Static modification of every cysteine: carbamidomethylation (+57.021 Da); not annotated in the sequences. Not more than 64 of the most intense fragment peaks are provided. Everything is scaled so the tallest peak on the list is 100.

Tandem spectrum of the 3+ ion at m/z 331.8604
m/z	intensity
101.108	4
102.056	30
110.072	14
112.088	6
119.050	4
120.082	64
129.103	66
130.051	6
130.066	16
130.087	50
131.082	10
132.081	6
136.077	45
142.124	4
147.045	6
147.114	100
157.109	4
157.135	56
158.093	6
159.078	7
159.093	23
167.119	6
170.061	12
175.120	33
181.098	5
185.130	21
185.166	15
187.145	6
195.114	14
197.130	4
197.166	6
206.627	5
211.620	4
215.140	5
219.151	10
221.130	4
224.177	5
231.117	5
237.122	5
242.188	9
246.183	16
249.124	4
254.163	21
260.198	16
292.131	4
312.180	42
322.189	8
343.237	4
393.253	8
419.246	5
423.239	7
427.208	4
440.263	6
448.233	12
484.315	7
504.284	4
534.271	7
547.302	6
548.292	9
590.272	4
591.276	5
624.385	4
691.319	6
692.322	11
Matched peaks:
- a1, 101.108
- imm(E), 102.056
- imm(F), 120.082
- y1-H2O, 129.103
- y1-NH3, 130.087
- y1, 147.114
- y3 2+, 197.130
- b2-H2O, 224.177
- b2, 242.188
- y2, 246.183
- b3, 343.237
- y3, 393.253
- y4-H2O, 504.284
Proposed sequence: KLTEEFVK [98%]
Chemical formula: C46H76N10O14
Calculated monoisotopic mass: 992.5542 Da
Precursor error: +5.1 ppm
Protein match: acetyl-CoA C-acyltransferase (FOX3, Q5AJ90)
Organism: Candida albicans

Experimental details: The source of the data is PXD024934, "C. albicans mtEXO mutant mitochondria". The biological material was derived from Candida albicans. Conditions of this sample: material: isolated mitochondria; extract: FASP trypsin digest. The sample was digested using trypsin. Instrument: LTQ Orbitrap Elite (fragmentation by HCD).